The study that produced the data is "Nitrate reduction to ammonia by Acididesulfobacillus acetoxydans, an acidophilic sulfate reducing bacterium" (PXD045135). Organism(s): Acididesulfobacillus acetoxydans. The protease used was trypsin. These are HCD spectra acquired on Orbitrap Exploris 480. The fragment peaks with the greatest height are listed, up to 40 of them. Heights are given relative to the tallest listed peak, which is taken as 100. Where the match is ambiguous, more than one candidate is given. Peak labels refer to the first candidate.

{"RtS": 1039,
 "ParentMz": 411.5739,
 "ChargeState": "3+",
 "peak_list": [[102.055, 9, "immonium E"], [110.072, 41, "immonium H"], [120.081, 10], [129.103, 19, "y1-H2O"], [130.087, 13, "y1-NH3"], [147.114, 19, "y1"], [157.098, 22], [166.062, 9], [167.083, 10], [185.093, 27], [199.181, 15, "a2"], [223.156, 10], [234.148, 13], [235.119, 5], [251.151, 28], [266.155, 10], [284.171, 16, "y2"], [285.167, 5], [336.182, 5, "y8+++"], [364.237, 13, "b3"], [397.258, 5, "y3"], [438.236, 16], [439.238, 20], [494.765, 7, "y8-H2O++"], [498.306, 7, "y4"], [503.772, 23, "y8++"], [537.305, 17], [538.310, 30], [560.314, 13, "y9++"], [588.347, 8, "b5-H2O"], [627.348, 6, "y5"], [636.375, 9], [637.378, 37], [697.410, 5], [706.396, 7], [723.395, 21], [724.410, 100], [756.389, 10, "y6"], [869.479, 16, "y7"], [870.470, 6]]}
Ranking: {"LLHLEETLHK": 0.99}
Modifications: none
Error: +6.0 ppm
Explained intensity: 37%
From protein: ATP-dependent Clp protease ATP-binding subunit signature (DEACI_0692, A0A8S0VVS2)
Protein positions: 508-517